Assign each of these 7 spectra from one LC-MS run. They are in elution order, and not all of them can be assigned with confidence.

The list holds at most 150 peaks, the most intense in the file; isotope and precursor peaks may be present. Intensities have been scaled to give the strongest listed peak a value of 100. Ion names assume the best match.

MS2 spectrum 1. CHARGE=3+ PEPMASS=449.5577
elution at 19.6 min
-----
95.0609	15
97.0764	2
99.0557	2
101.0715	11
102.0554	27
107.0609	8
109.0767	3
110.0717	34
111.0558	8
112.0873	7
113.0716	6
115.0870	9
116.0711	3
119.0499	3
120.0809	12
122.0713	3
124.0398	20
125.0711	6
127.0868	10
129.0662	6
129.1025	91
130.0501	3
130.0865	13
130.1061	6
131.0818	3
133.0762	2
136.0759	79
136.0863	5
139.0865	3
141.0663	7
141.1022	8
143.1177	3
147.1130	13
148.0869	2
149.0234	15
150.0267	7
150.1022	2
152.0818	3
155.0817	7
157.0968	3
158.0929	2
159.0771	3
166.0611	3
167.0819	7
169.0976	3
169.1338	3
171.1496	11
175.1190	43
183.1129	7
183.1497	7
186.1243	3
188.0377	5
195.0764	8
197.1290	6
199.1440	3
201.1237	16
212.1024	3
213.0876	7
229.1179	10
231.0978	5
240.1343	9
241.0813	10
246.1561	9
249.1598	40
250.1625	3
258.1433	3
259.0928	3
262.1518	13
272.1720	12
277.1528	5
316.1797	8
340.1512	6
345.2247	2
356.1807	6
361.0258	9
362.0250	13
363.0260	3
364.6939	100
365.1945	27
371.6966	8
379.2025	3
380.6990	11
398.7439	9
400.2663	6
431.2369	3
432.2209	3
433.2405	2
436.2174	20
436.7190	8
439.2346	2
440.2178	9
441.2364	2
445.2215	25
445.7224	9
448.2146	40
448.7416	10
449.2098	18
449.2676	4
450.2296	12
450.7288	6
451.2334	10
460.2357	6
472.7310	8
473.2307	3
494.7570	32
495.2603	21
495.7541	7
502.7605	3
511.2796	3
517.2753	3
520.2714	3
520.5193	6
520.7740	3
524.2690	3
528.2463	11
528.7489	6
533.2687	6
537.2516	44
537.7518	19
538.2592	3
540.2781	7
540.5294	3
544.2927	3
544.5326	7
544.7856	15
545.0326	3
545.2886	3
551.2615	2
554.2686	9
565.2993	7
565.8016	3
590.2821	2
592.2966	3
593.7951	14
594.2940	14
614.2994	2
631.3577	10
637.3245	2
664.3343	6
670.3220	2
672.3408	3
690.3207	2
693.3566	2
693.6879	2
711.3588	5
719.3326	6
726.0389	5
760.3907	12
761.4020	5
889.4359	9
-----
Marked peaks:
175.1190: y1
246.1561: y2
631.3577: y6
316.1797: y6++
760.3907: y7
380.6990: y7++
889.4359: y8
445.2215: y8++
494.7570: y9++
544.2927: y10++
259.0928: b2
158.0929: y1-NH3
371.6966: y7-H2O++
436.2174: y8-H2O++
241.0813: b2-H2O
340.1512: b3-H2O
102.0554: a1
231.0978: a2
112.0873: R-NH3 immonium
436.7190: y8-H2O++ isotope
445.7224: y8++ isotope
495.2603: y9++ isotope
Rank 1: EEVVEEGAKEAR with an M+1 precursor [99%]
Elemental formula: C55H92N16O23; Monoisotopic mass: 1344.6521 Da

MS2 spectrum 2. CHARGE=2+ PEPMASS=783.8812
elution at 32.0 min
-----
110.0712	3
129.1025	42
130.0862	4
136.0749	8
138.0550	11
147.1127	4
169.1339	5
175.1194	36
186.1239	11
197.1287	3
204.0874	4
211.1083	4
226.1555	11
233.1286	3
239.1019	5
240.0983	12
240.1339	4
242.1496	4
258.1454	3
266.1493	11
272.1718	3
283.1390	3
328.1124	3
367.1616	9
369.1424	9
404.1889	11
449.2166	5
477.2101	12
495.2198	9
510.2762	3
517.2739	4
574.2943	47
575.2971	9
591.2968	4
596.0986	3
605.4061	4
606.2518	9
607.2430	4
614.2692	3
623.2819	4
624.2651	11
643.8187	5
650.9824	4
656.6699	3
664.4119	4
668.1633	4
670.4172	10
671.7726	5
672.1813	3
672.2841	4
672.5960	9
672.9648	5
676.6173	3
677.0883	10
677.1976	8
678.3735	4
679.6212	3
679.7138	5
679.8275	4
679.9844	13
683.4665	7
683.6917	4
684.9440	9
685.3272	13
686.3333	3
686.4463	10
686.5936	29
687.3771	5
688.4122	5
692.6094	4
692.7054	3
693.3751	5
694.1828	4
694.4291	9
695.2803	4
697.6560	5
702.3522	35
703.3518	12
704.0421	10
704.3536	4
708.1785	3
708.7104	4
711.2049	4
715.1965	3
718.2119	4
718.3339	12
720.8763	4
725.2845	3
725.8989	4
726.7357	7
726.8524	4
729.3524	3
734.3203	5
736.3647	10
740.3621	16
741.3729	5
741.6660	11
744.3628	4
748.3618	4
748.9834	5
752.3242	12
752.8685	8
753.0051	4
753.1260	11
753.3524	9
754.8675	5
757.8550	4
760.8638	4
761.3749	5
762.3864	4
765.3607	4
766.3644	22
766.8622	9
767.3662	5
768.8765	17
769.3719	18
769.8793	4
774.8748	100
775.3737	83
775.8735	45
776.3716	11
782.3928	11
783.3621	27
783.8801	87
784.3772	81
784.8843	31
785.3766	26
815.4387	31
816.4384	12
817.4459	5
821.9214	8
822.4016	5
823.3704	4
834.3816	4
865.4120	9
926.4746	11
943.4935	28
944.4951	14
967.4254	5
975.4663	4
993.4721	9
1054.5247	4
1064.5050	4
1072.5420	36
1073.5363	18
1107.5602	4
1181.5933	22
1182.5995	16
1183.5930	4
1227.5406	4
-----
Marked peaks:
175.1194: y1
404.1889: y3
517.2739: y4
574.2943: y5
702.3522: y6
815.4387: y7
943.4935: y8
1072.5420: y9
495.2198: b4
624.2651: b5
752.3242: b6
865.4120: b7
993.4721: b8
685.3272: y6-NH3
926.4746: y8-NH3
1054.5247: y9-H2O
477.2101: b4-H2O
606.2518: b5-H2O
607.2430: b5-NH3
734.3203: b6-H2O
975.4663: b8-H2O
774.8748: parent-H2O++
783.8801: parent++
240.1339: internal-KE-H2O
242.1496: internal-QL
258.1454: internal-KE
575.2971: y5 isotope
686.3333: y6-NH3 isotope
703.3518: y6 isotope
704.3536: y6 2nd isotope
775.3737: parent-H2O++ isotope
775.8735: parent-H2O++ 2nd isotope
776.3716: parent-H2O++ 3rd isotope
784.3772: parent++ isotope
784.8843: parent++ 2nd isotope
816.4384: y7 isotope
817.4459: y7 2nd isotope
944.4951: y8 isotope
1073.5363: y9 isotope
Rank 1: TNEKEQLQGLNDR plus a sodium ion in place of a proton (+21.982 Da), site not determined [90%]

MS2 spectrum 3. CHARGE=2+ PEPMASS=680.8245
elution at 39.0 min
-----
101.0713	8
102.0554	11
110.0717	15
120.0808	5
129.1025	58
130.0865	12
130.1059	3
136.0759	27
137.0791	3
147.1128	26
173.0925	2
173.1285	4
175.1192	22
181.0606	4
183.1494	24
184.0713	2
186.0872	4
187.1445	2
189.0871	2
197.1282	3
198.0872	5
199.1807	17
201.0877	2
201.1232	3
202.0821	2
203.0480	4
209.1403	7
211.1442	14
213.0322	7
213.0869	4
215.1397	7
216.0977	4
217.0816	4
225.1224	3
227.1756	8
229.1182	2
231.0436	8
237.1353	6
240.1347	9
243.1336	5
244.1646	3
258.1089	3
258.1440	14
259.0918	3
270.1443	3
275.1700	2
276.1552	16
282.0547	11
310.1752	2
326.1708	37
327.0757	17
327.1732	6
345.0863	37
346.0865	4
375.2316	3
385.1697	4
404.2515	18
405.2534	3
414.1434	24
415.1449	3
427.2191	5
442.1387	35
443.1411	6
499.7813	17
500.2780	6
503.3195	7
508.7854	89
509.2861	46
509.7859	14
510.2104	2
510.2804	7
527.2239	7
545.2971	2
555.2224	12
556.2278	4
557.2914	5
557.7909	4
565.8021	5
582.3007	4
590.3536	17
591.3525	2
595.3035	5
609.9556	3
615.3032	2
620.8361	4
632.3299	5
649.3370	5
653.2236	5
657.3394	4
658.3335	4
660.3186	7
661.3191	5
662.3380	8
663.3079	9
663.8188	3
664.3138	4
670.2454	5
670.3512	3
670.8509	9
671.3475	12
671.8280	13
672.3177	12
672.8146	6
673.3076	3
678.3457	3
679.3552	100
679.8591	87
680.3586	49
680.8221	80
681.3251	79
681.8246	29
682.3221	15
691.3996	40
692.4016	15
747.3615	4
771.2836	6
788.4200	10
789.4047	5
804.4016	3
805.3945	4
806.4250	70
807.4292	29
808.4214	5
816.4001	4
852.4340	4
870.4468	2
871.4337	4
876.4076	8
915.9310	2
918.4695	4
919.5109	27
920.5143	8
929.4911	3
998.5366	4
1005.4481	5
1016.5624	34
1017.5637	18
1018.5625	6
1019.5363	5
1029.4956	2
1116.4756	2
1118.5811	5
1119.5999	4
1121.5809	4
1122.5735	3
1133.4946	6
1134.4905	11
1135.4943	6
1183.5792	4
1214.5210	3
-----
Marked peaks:
147.1128: y1
276.1552: y2
404.2515: y3
503.3195: y4
590.3536: y5
691.3996: y6
806.4250: y7
919.5109: y8
1016.5624: y9
508.7854: y9++
565.8021: y10++
231.0436: b2
345.0863: b3
442.1387: b4
555.2224: b5
670.2454: b6
129.1025: y1-H2O
130.0865: y1-NH3
258.1440: y2-H2O
788.4200: y7-H2O
789.4047: y7-NH3
499.7813: y9-H2O++
557.2914: y10-NH3++
213.0322: b2-H2O
327.0757: b3-H2O
653.2236: b6-NH3
203.0480: a2
414.1434: a4
672.3177: parent-NH3++
680.8221: parent++
183.1494: internal-PL-CO
184.0713: internal-SN-H2O
189.0871: internal-TS
201.1232: internal-LD-CO
202.0821: internal-SN
211.1442: internal-PL
217.0816: internal-DT
229.1182: internal-LD
326.1708: internal-PLD
427.2191: internal-PLDT
102.0554: E immonium
130.1059: y1-H2O isotope
327.1732: internal-PLD isotope
346.0865: b3 isotope
405.2534: y3 isotope
415.1449: a4 isotope
443.1411: b4 isotope
509.2861: y9++ isotope
509.7859: y9++ 2nd isotope
556.2278: b5 isotope
557.7909: y10-NH3++ isotope
591.3525: y5 isotope
672.8146: parent-NH3++ isotope
681.3251: parent++ isotope
681.8246: parent++ 2nd isotope
682.3221: parent++ 3rd isotope
692.4016: y6 isotope
807.4292: y7 isotope
920.5143: y8 isotope
1017.5637: y9 isotope
1018.5625: y9 2nd isotope
Rank 1: C(+39.99)SNPLDTSVKEK [75%]

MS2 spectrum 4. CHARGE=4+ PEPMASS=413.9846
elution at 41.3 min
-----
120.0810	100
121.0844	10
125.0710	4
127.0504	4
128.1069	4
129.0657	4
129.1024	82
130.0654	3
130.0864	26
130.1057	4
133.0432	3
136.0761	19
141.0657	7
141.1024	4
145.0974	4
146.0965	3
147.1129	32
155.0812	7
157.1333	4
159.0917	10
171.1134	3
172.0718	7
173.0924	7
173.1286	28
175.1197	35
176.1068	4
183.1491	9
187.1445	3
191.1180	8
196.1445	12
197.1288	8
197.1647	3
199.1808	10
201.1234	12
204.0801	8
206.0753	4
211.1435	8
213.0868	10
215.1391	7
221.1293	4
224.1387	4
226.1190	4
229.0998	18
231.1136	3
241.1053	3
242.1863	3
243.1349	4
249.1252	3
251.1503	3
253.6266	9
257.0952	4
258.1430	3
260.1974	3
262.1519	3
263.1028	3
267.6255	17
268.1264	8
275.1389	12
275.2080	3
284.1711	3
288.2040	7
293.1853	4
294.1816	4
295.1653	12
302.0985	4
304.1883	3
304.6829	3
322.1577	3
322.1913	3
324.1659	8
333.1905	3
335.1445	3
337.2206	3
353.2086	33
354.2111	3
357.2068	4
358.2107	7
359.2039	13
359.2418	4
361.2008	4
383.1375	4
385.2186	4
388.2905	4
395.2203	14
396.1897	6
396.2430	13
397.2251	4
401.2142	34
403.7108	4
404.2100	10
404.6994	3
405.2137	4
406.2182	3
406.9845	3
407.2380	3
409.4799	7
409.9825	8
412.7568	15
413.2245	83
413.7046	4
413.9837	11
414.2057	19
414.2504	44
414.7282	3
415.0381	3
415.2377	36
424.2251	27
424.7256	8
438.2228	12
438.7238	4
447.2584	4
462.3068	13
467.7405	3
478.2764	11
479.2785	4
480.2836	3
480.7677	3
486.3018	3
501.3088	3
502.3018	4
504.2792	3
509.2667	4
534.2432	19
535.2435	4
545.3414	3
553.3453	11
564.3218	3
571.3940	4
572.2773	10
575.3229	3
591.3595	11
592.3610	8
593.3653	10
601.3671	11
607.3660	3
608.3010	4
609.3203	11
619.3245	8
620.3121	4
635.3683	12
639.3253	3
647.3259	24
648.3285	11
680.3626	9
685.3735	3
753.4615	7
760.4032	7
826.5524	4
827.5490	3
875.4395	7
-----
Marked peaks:
147.1129: y1
275.2080: y2
388.2905: y3
211.1435: y5+++
447.2584: y7++
322.1577: b2
534.2432: b4
267.6255: b4++
647.3259: b5
324.1659: b5++
760.4032: b6
875.4395: b7
438.2228: b7++
129.1024: y1-H2O
130.0864: y1-NH3
409.4799: parent-H2O++++
413.9837: parent++++
504.2792: internal-FDKL
120.0810: F immonium
121.0844: F immonium isotope
130.1057: y1-H2O isotope
268.1264: b4++ isotope
438.7238: b7++ isotope
535.2435: b4 isotope
648.3285: b5 isotope
Rank 1: (+27.99)-HRPDLIDFDKLKK [70%]

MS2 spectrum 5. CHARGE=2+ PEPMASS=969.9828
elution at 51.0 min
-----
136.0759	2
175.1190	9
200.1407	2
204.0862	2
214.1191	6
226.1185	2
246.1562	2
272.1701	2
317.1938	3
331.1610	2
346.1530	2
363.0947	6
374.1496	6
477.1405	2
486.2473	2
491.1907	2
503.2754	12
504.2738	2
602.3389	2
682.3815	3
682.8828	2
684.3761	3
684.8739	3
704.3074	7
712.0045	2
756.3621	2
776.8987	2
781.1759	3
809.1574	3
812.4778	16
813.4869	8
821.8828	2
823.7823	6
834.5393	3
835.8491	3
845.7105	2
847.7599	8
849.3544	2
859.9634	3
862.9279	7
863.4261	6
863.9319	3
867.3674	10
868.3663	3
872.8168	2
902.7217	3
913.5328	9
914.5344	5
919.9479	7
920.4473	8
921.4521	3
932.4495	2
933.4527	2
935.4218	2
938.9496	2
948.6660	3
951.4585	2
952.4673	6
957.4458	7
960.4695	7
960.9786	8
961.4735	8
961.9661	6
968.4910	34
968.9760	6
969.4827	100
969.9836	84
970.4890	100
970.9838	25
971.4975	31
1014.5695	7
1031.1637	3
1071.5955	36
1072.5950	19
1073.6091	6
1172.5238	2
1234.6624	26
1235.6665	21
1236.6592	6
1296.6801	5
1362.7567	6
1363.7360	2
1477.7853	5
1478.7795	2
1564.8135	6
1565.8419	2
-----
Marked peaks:
175.1190: y1
246.1562: y2
317.1938: y3
503.2754: y4
602.3389: y5
812.4778: y7
913.5328: y8
1014.5695: y9
1071.5955: y10
1234.6624: y11
1362.7567: y12
1477.7853: y13
1564.8135: y14
862.9279: y15++
919.9479: y16++
214.1191: b2
374.1496: b3
704.3074: b6
867.3674: b7
486.2473: y4-NH3
849.3544: b7-H2O
346.1530: a3
960.4695: parent-H2O++
969.4827: parent++
331.1610: internal-SDK
363.0947: internal-C(+57.02)SD
477.1405: internal-NC(+57.02)SD
491.1907: internal-C(+57.02)SDK
136.0759: Y immonium
504.2738: y4 isotope
813.4869: y7 isotope
863.4261: y15++ isotope
863.9319: y15++ 2nd isotope
868.3663: b7 isotope
914.5344: y8 isotope
920.4473: y16++ isotope
960.9786: parent-H2O++ isotope
961.4735: parent-H2O++ 2nd isotope
969.9836: parent++ isotope
970.4890: parent++ 2nd isotope
970.9838: parent++ 3rd isotope
1072.5950: y10 isotope
1235.6665: y11 isotope
1236.6592: y11 2nd isotope
1478.7795: y13 isotope
Rank 1: VNC(+57.02)SDKYGTTPLVWAAR with an M+1 precursor [99%]
Elemental formula: C85H132N24O26S; Monoisotopic mass: 1936.9465 Da

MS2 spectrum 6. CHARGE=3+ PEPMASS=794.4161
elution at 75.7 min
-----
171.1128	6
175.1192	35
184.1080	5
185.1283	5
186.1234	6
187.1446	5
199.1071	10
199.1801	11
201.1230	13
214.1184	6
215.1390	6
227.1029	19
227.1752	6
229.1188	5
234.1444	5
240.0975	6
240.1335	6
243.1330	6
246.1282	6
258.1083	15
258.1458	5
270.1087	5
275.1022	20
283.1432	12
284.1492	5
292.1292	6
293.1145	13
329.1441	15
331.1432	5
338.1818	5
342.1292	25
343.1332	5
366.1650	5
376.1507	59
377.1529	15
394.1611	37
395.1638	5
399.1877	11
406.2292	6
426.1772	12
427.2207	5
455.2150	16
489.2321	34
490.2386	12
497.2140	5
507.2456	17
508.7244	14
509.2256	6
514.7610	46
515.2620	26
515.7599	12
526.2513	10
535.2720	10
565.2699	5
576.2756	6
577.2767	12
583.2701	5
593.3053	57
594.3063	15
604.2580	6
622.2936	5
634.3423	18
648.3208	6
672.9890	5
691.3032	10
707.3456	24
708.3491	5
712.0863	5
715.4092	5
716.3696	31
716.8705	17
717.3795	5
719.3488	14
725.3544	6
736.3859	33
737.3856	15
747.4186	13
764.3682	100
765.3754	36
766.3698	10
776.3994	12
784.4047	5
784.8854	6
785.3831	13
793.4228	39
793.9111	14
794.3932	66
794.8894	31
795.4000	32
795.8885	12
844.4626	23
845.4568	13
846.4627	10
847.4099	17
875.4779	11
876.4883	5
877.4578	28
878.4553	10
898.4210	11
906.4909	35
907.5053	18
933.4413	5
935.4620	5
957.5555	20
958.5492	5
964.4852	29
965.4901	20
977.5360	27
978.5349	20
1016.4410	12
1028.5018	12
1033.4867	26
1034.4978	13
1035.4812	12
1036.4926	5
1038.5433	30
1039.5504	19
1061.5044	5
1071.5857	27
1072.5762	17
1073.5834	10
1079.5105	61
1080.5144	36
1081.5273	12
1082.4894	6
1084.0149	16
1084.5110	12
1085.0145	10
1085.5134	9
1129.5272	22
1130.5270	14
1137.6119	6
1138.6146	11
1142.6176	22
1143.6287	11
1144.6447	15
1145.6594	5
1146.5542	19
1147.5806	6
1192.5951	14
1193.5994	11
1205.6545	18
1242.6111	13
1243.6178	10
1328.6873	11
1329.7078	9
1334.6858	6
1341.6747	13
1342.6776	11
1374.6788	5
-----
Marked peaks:
406.2292: y4
535.2720: y5
634.3423: y6
747.4186: y7
875.4779: y8
1038.5433: y9
1137.6119: y10
736.3859: y20+++
1016.4410: b10
508.7244: b10++
1129.5272: b11
565.2699: b11++
1242.6111: b12
1341.6747: b13
201.1230: y2-NH3
844.4626: y15-NH3++
270.1087: b3-H2O
509.2256: b10++ isotope
876.4883: y8 isotope
1039.5504: y9 isotope
1130.5270: b11 isotope
1138.6146: y10 isotope
1243.6178: b12 isotope
1342.6776: b13 isotope
Rank 1: ATDADSNRNALLVYQIVESTAK with an M+2 precursor [90%]
Elemental formula: C101H167N29O37; Monoisotopic mass: 2378.2078 Da

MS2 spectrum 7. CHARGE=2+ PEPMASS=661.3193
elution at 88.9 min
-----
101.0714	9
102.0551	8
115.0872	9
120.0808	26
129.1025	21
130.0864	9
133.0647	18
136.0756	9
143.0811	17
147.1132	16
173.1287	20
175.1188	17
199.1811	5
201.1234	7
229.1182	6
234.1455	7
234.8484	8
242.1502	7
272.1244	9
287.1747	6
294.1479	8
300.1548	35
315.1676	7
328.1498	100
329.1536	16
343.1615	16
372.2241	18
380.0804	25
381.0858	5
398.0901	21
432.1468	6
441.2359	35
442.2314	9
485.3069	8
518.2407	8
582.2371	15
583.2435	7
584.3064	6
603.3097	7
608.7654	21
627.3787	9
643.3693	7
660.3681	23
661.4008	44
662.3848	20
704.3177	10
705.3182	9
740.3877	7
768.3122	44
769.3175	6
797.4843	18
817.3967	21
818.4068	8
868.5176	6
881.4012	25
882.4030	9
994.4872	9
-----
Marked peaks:
147.1132: y1
294.1479: y2
582.2371: y4
768.3122: y5
881.4012: y6
994.4872: y7
328.1498: b3
441.2359: b4
740.3877: b6
129.1025: y1-H2O
130.0864: y1-NH3
518.2407: y4-CH4SO
704.3177: y5-CH4SO
817.3967: y6-CH4SO
300.1548: a3
101.0714: Q immonium
329.1536: b3 isotope
583.2435: y4 isotope
705.3182: y5-CH4SO isotope
769.3175: y5 isotope
818.4068: y6-CH4SO isotope
882.4030: y6 isotope
Rank 1: (+27.99)-DALLLWC(+57.02)QM(+15.99)K [85%]
Elemental formula: C58H92N14O17S2; Monoisotopic mass: 1320.6206 Da

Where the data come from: The study's record names Homo sapiens and Mus musculus. Sample conditions: strain: hiPSC-derived induced neurons; material: induced neurons; time: 3 weeks; extract: postsynaptic density fraction. Enzyme used for proteolysis: trypsin. Mass spectrometer: Q Exactive. Fragmentation method: HCD.